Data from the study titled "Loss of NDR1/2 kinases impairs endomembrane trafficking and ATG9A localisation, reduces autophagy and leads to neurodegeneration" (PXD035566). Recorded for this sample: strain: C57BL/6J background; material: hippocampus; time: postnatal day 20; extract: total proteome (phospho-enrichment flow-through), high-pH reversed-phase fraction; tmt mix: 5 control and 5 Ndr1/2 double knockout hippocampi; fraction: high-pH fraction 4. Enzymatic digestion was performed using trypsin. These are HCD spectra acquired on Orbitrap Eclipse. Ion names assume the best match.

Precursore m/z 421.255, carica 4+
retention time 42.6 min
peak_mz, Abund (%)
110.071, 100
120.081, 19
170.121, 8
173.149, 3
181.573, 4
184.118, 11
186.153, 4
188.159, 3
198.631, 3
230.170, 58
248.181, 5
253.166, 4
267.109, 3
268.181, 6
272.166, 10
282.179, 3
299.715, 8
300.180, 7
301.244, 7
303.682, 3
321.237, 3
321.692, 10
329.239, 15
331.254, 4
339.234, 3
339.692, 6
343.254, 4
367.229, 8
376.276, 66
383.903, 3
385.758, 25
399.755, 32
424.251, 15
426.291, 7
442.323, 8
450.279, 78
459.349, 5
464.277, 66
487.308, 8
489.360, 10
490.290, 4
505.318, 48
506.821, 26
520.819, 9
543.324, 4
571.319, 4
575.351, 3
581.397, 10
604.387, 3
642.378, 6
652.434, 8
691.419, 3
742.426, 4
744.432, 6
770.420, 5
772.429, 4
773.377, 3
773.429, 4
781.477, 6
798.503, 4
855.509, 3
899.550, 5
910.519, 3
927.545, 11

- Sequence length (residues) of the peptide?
  Residues: 10.

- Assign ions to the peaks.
  - y1 +K(+229.16), 376.276
- y2 +E, 505.318
- y2²⁺, 253.166
- y3 +H, 642.378
- y3²⁺, 321.692
- b1 +(+229.16)-V, 329.239
- b2 +L, 442.323
- b3²⁺ +R, 299.715
- b5 +AE, 798.503
- b5²⁺, 399.755
- b6 +E, 927.545
- b6²⁺, 464.277
- b7²⁺ +L, 520.819
- y2-H2O, 487.308
- b3-NH3, 581.397
- b4-NH3, 652.434
- b5-NH3, 781.477
- b6-NH3, 910.519
- a1, 301.244
- a6, 899.550
- HE internal, 267.109
- Imm-H, 110.071
- cleaved tag, 230.170

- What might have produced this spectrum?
  (+229.16)-VLRAEELHEK(+229.16) (99%)

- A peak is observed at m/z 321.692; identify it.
  For m/z 321.692, the assignment is y3²⁺: the last 3 residues (HEK), charge 2+.

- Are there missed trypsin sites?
  Missed after R3; count 1.

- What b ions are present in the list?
  b1, b2, b3, b5, b6 and b7.

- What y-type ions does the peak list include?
  y1, y2 and y3.